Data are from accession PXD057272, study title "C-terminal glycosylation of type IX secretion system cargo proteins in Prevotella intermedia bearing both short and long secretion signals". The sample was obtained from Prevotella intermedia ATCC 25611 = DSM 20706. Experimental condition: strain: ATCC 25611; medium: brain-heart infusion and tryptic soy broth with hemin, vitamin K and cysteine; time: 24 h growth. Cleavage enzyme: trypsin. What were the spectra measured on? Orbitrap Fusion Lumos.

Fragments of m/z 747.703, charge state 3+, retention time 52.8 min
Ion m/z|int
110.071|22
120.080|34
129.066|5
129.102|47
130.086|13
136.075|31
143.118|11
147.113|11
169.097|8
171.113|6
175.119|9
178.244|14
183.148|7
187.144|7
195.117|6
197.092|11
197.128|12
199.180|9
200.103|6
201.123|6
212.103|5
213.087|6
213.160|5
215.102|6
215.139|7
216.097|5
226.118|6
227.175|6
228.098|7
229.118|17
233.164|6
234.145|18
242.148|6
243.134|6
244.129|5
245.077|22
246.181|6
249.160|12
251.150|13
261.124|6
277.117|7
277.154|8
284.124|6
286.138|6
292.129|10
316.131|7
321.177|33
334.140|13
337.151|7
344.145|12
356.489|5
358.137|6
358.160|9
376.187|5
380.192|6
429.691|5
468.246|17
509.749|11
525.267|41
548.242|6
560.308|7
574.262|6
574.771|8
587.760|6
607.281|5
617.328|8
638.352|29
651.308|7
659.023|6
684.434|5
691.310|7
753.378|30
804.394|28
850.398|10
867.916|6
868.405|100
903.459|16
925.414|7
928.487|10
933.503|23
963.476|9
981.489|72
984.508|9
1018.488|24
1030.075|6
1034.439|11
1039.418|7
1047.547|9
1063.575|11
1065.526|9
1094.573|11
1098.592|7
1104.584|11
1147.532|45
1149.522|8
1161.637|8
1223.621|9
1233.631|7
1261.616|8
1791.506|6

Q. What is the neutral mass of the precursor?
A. That works out to 2240.087 Da: (m/z − 1.00728) × 3.

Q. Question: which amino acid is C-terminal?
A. Lysine, symbol K.

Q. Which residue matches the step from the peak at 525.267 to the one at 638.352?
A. Taking the difference yields 113.085, in agreement with leucine or isoleucine (L/I), residue mass 113.084.

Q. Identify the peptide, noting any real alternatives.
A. IKEM(+15.99)AGSAVDELLDDLGFSSK 0.99

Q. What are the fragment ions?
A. imm F 120.080 | internal AG 129.066 | y1-H2O 129.102 | y1-NH3 130.086 | internal AV-CO 143.118 | y1 147.113 | internal AV 171.113 | internal LL-CO 199.180 | internal LD-CO 201.123 | internal VD 215.102 | internal EL-CO 215.139 | internal AGS 216.097 | internal LL 227.175 | internal LD 229.118 | y2 234.145 | internal EL 243.134 | internal DE 245.077 | internal AVD 286.138 | internal GFS 292.129 | y3 321.177 | internal VDE 344.145 | internal DEL 358.160 | y4 468.246 | b10++ 509.749 | y5 525.267 | y6 638.352 | y7 753.378 | b8 804.394 | y8-H2O 850.398 | y8 868.405 | b9 903.459 | y9-H2O 963.476 | y9 981.489 | b10 1018.488 | y10 1094.573 | b11 1147.532 | y11 1223.621

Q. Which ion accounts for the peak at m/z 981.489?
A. The signal at m/z 981.489 corresponds to y9, namely the last 9 residues (LDDLGFSSK), charge 1+.

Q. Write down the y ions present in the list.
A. y1, y2, y3, y4, y5, y6, y7, y8, y9, y10 and y11.